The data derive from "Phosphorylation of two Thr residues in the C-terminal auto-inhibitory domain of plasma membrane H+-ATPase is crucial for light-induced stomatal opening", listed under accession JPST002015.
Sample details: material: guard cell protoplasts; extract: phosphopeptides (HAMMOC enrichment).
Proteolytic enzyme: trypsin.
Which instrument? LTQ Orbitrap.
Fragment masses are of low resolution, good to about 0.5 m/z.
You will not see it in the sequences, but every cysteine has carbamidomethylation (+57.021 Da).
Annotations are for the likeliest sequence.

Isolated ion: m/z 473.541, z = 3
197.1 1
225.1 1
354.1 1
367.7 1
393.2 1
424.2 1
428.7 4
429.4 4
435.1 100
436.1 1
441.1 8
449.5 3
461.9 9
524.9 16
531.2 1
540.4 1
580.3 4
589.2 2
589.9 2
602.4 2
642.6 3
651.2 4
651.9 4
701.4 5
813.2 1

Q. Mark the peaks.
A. y8^2 = 524.9 | b6-H3PO4 = 701.4 | b10^2 = 651.2 | y9-H2O^2 = 580.3 | y9^2 = 589.2

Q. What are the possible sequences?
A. QLES[Phospho]FNHLHDV - near certain, 99%

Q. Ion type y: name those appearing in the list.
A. y8 and y9.

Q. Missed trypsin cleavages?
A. No.